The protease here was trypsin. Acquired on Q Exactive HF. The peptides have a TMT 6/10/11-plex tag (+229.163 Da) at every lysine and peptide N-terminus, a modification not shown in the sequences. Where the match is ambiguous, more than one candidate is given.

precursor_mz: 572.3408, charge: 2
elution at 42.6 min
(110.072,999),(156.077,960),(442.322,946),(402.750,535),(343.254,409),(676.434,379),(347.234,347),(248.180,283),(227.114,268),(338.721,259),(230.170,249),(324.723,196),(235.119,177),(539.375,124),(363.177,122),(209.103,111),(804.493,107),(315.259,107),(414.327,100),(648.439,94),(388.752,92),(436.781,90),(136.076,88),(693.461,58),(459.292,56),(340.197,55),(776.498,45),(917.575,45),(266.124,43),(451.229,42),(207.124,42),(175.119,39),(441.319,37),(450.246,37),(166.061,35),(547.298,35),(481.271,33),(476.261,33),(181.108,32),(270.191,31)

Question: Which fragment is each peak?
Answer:
| m/z | ion |
|---|---|
| 156.077 | y1 |
| 227.114 | y2 |
| 340.197 | y3 |
| 343.254 | b1 |
| 442.322 | b2 |
| 539.375 | b3 |
| 676.434 | b4 |
| 338.721 | b4(2+) |
| 804.493 | b5 |
| 402.750 | b5(2+) |
| 917.575 | b6 |
| 459.292 | b6(2+) |
| 209.103 | y2-18 |
| 450.246 | y4-18 |
| 451.229 | y4-17 |
| 315.259 | a1 |
| 414.327 | a2 |
| 648.439 | a4 |
| 776.498 | a5 |
| 207.124 | PH-28 internal |
| 235.119 | PH internal |
| 266.124 | HQ internal |
| 363.177 | PHQ internal |
| 476.261 | PHQL internal |
| 547.298 | PHQLA internal |
| 110.072 | H immonium |
| 230.170 | intact tag |

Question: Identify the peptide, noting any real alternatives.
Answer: LVPHQLAH, firm, 99%

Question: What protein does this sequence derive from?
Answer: Cytochrome c oxidase subunit 5B, mitochondrial (ANKRD23, A0A3Q2HIK9), residues 119 to 126.

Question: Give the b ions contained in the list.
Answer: b1, b2, b3, b4, b5 and b6.